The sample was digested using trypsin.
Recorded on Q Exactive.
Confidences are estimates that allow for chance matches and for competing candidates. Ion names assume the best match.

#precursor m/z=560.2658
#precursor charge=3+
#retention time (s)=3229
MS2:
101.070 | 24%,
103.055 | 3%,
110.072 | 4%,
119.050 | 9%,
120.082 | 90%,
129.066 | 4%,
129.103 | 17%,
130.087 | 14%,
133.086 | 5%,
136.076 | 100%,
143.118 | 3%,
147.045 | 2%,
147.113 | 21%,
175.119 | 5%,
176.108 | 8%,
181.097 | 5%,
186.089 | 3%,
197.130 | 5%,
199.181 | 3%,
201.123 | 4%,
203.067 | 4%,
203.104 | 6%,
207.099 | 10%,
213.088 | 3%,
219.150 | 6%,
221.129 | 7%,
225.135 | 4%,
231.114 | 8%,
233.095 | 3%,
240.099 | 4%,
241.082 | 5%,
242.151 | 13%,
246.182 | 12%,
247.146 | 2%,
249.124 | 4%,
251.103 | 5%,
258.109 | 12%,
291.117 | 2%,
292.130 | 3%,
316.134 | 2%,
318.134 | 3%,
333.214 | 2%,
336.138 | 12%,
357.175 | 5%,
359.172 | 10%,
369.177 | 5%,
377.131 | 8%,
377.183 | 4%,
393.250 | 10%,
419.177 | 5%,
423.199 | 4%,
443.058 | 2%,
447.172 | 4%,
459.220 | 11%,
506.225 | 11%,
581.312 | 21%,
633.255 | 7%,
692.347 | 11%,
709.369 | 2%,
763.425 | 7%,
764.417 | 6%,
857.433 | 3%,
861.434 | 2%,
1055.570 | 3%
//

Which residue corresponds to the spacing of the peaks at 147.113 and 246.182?
Difference 99.069, in line with valine (V) (residue mass 99.068).

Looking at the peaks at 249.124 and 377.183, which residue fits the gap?
Delta = 128.059; match: glutamine (Q) (residue mass 128.059).

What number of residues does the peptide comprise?
14 amino acid residues.

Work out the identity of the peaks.
m/z 147.11: y1
m/z 246.18: y2
m/z 393.25: y3
m/z 197.13: y3^2
m/z 581.31: y5
m/z 709.37: y6
m/z 249.12: b2
m/z 377.18: b3
m/z 506.23: b4
m/z 129.10: y1-H2O
m/z 130.09: y1-NH3
m/z 692.35: y6-NH3
m/z 231.11: b2-H2O
m/z 359.17: b3-H2O
m/z 221.13: a2
m/z 186.09: internal QG
m/z 203.07: internal SD
m/z 219.15: internal FV-CO
m/z 240.10: internal QE-H2O
m/z 247.15: internal FV
m/z 258.11: internal QE
m/z 292.13: internal YQ
m/z 336.14: internal GMF
m/z 357.18: internal QEV
m/z 101.07: immonium Q
m/z 120.08: immonium F
m/z 136.08: immonium Y

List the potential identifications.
{"FTQEVSDYQGMFVK": "very high, 99%"}

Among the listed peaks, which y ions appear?
y1, y2, y3, y5 and y6.

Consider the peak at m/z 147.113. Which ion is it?
What appears at m/z 147.113 is y1, namely the last residue (K), charge 1+.

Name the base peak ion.
Identity of m/z 136.076: immonium Y - the immonium ion of tyrosine.

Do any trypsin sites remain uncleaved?
Zero missed sites.